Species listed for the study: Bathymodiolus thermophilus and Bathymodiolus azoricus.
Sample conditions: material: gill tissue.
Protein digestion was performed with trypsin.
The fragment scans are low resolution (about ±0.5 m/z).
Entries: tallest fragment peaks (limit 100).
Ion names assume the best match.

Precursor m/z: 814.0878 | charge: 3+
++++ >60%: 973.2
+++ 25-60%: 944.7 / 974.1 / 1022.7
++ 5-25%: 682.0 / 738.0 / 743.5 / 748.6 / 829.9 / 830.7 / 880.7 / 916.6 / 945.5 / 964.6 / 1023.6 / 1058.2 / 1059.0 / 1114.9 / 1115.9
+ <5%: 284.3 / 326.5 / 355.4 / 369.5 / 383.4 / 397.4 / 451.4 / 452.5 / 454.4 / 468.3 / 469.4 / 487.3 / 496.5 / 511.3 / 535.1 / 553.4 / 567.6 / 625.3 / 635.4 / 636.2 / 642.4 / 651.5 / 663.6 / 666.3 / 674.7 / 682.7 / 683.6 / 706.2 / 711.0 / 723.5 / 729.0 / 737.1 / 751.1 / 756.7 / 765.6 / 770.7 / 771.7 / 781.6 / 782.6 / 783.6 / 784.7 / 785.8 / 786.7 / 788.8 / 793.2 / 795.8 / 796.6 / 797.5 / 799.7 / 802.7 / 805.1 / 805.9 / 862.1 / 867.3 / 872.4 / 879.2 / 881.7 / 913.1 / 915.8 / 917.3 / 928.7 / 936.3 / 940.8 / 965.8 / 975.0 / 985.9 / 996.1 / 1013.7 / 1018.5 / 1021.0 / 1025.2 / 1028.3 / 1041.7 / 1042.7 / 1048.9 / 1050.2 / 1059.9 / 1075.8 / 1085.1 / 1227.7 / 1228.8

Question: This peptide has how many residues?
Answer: Its length is 24 residues.

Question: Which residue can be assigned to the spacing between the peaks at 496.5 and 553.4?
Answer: With a residue mass of 57.0, glycine (G) matches the gap of 56.9.

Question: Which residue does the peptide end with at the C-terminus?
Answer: Arginine (R)

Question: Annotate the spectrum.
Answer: 326.5 b3; 383.4 y3; 397.4 b4; 496.5 b5; 553.4 b6; 743.5 y22 3+; 748.6 y14 2+; 782.6 b9; 783.6 b9 isotope; 880.7 y16 2+; 944.7 y18 2+; 973.2 y19 2+; 1022.7 y20 2+; 1058.2 y21 2+

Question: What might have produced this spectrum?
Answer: VLLAVGGATYNNWSALANNAGAHR (0.99)

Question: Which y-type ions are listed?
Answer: y3, y14, y16, y18, y19, y20, y21 and y22.

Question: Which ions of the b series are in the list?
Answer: b3, b4, b5, b6 and b9.